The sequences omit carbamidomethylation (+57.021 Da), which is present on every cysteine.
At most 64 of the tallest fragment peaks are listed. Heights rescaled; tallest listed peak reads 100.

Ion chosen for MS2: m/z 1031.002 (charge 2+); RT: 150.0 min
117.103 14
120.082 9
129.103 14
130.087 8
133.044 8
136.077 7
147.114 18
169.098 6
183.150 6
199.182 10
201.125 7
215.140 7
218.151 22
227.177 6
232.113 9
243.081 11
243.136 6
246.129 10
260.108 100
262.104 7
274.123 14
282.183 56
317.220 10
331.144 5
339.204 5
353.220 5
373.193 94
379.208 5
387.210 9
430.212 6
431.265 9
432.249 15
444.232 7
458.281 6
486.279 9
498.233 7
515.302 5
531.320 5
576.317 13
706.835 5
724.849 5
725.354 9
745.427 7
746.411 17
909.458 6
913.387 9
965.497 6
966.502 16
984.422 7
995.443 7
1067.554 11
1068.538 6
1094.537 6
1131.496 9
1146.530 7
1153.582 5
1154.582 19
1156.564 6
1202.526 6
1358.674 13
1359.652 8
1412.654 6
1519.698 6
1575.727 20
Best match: VCLIGCGFSTGYGSAVN(+0.98)VAK
Match confidence: confident, 99%
Molecular formula: C89H141N23O29S2
Theoretical neutral mass: 2059.9707 Da
Cleavages seen: 14 of 19
Precursor neutral mass: 2059.989 Da
Fragment annotation:
117.103 14 unknown
120.082 9 imm(F)
129.103 14 y1-H2O
130.087 8 y1-NH3
133.044 8 imm(C(cam))
136.077 7 imm(Y)
147.114 18 y1
169.098 6 unknown
183.150 6 unknown
199.182 10 internal-LI-CO
201.125 7 y2-NH3
215.140 7 unknown
218.151 22 y2
227.177 6 internal-LI
232.113 9 a2
243.081 11 unknown
243.136 6 unknown
246.129 10 internal-CL-CO
260.108 100 b2
262.104 7 unknown
274.123 14 internal-CL
282.183 56 unknown
317.220 10 y3
331.144 5 internal-IGC
339.204 5 unknown
353.220 5 unknown
373.193 94 b3
379.208 5 unknown
387.210 9 internal-CLI
430.212 6 unknown
431.265 9 unknown
432.249 15 y4
444.232 7 internal-CLIG
458.281 6 a4
486.279 9 b4
498.233 7 unknown
515.302 5 unknown
531.320 5 y5
576.317 13 unknown
706.835 5 unknown
724.849 5 unknown
725.354 9 unknown
745.427 7 unknown
746.411 17 y8
909.458 6 y9
913.387 9 unknown
965.497 6 unknown
966.502 16 y10
984.422 7 unknown
995.443 7 unknown
1067.554 11 y11
1068.538 6 unknown
1094.537 6 unknown
1131.496 9 unknown
1146.530 7 unknown
1153.582 5 unknown
1154.582 19 y12
1156.564 6 unknown
1202.526 6 unknown
1358.674 13 y14
1359.652 8 unknown
1412.654 6 unknown
1519.698 6 unknown
1575.727 20 y16

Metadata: organism=Homo sapiens. Conditions of this sample: method: Q Exactive, LC-MS/MS. The proteins were cleaved with trypsin. Note that fragmentation was by HCD.